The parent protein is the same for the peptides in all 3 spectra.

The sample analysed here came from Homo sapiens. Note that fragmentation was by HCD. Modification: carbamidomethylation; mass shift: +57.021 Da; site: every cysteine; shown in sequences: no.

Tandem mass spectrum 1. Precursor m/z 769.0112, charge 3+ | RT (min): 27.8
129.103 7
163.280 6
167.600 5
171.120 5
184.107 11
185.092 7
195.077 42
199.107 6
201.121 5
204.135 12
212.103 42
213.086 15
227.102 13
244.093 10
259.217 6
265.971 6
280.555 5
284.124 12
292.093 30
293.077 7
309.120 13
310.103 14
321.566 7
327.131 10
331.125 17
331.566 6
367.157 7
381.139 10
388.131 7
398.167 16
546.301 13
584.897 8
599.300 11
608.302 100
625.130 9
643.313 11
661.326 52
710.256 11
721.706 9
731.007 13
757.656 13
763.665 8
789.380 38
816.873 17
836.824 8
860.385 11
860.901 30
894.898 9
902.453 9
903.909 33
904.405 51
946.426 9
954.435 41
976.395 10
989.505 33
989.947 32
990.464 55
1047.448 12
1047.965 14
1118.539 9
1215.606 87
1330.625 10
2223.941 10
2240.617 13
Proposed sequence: NPN(deam)ATSSSSQDPESLQDRGEGK - probable, 90%; else N(deam)PNATSSSSQDPESLQDRGEGK - unlikely, 5%
Same sequence; the site is what is uncertain.
Fragment assignments for the first candidate: y1-H2O 129.10, a2 184.11, int. PN(deam)-CO 185.09, b2-NH3 195.08, int. PE-CO 199.11, y2 204.14, b2 212.10, int. PN(deam) 213.09, int. PE 227.10, int. QD 244.09, int. PN(deam)A 284.12, b3-H2O 309.12, b3-NH3 310.10, b3 327.13, int. SQD 331.13, b4-NH3 381.14, b4 398.17, y5 546.30, y11-H2O++ 599.30, y11++ 608.30, y6-H2O 643.31, y6 661.33, y7 789.38, y15++ 816.87, y16++ 860.39, y17-H2O++ 894.90, y8 902.45, y17++ 903.91, y17++ isotope 904.41, y18++ 954.44, y9 989.51, y19++ 989.95, y20++ 1047.45, y10 1118.54, y11 1215.61, y12 1330.63

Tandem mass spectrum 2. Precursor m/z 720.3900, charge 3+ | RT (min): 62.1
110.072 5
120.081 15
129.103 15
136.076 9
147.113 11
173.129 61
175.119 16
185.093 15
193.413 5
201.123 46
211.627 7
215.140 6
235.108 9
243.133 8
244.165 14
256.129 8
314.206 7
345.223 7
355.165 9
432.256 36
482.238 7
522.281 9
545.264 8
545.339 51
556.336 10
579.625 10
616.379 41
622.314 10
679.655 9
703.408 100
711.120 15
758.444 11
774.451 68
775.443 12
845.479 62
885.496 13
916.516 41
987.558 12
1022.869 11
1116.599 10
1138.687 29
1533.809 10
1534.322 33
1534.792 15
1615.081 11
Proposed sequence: TVLELTETGVEAAAASAISVAR - confident, 99%
Fragment assignments: a2 173.13, y1 175.12, b2 201.12, int. LT 215.14, int. LE 243.13, b3 314.21, y3 345.22, y4 432.26, y5 545.34, b5 556.34, y6 616.38, y7 703.41, y8 774.45, y9 845.48, y10 916.52, y11 987.56, y12 1116.60

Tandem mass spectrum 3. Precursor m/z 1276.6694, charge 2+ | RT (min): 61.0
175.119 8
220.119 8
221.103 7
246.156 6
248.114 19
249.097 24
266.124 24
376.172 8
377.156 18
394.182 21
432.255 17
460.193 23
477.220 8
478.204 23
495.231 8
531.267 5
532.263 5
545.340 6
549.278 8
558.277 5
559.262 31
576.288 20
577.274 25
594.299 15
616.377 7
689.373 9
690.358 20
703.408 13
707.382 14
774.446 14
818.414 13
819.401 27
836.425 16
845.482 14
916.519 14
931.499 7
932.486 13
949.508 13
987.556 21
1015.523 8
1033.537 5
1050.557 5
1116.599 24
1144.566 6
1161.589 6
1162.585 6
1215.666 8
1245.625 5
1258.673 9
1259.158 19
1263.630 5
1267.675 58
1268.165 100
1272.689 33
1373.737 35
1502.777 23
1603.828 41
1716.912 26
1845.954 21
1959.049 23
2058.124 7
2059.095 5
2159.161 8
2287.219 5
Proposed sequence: QHQTVLELTETGVEAAAASAISVAR - confident, 99%
Fragment assignments: y1 175.12, y2 246.16, b2-H2O 248.11, b2-NH3 249.10, b2 266.12, b3-H2O 376.17, b3-NH3 377.16, b3 394.18, y4 432.26, b4-H2O 477.22, b4-NH3 478.20, b4 495.23, y5 545.34, b5-H2O 576.29, b5-NH3 577.27, b5 594.30, y6 616.38, b6-H2O 689.37, b6-NH3 690.36, y7 703.41, b6 707.38, y8 774.45, b7-H2O 818.41, b7-NH3 819.40, b7 836.43, y9 845.48, y10 916.52, b8-H2O 931.50, b8-NH3 932.49, b8 949.51, y11 987.56, b9-NH3 1033.54, b9 1050.56, y12 1116.60, b10-H2O 1161.59, b10-H2O isotope 1162.59, y13 1215.67, b11-NH3 1263.63, prec-NH3++ 1268.17, y14 1272.69, y15 1373.74, y16 1502.78, y17 1603.83, y18 1716.91, y19 1845.95, y20 1959.05, y22 2159.16, y23 2287.22

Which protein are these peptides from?
Plasma protease C1 inhibitor (SERPING1, P05155).

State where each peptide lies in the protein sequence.
NPNATSSSSQDPESLQDRGEGK (23-44), QHQTVLELTETGVEAAAASAISVAR (442-466), TVLELTETGVEAAAASAISVAR (445-466).

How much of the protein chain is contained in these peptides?
47 out of 500 residues (9%).